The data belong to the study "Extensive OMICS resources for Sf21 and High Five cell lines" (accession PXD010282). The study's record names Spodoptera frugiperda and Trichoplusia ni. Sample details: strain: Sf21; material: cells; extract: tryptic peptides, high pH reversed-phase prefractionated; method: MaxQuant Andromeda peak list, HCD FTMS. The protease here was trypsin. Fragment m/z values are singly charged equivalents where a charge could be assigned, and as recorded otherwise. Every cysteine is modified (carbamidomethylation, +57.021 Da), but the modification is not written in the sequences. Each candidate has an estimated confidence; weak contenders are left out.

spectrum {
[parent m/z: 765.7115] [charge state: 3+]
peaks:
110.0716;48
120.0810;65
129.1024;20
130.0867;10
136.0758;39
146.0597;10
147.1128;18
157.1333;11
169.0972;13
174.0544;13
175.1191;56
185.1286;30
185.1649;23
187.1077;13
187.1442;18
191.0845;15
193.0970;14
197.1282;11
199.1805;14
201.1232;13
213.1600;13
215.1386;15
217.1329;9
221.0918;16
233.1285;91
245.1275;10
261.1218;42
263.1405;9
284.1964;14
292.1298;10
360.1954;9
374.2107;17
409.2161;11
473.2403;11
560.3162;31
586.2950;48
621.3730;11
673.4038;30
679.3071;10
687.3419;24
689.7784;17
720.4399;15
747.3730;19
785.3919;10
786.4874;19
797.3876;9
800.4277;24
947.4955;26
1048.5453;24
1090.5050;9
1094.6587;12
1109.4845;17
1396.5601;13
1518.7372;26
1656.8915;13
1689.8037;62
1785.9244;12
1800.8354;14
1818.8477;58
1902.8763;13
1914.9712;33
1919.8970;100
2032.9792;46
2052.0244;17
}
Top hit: ENHEELRDDEELLINTLGR 99%
Elemental formula: C95H155N29O37; Monoisotopic mass: 2294.1139 Da; Share of listed intensity explained: 19%; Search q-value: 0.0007; From protein: SFRICE_017181 (SFRICE_017181, A0A2H1WXT1); Position in protein: 126-144; Residues the ladder does not order: E1-N2, L6-E11, N15-G18
Fragment assignments: 110.0716 = imm(H), 175.1191 = y(1), 560.3162 = y(5), 673.4038 = y(6), 689.7784 = b(11)-H2O++, 786.4874 = y(7), 1396.5601 = b(11), 1656.8915 = y(14), 1785.9244 = y(15), 1914.9712 = y(16), 2052.0244 = y(17)